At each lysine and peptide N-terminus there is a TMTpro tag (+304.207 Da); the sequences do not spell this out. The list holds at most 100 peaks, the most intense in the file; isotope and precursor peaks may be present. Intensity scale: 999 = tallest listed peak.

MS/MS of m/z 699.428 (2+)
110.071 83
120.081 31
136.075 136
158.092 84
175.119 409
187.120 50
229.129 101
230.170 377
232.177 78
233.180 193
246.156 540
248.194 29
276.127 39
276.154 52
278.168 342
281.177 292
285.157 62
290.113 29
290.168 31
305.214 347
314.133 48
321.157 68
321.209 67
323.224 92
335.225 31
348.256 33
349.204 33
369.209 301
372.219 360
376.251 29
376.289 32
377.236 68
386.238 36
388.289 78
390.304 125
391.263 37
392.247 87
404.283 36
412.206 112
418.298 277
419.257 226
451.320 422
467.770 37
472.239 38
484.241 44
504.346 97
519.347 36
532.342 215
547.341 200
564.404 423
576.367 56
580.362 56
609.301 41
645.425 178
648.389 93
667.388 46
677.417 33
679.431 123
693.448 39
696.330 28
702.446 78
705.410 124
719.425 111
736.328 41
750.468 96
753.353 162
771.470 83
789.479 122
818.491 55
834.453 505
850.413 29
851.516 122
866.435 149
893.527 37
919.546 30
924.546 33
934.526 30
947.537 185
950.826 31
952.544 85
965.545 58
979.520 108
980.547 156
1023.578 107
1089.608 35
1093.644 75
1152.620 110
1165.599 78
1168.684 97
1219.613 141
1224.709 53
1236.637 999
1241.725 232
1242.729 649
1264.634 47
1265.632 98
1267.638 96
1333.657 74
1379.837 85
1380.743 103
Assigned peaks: y1 +K = 451.320 | y2 +L = 564.404 | y3 +D = 679.431 | y4 +A = 750.468 | y5 +T = 851.516 | b1 +L = 418.298 | b2 +E = 547.341 | b3 +T = 648.389 | b4 +A = 719.425 | b5 +D = 834.453 | b6 +L = 947.537 | a1 = 390.304 | a2 = 519.347 | a6 = 919.546 | whole tag = 305.214
Top candidate: LETADLK, secure
Modifications: only the fixed ones
Matched intensity: 23%
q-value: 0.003
Protein match: Ephrin type-B receptor 4 (Ephb4, P54761)
Species: Mus musculus
Observed mass: 1396.841 Da
Order not shown by the fragments: none

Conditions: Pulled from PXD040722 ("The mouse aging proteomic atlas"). The biological source of the sample is Mus musculus. Recorded for this sample: strain: C57BL/6J; genotype: wild type; mixed in run: ages 6, 15, 24 and 30 months. The digest was prepared with trypsin. Spectrometer: Orbitrap Fusion Lumos.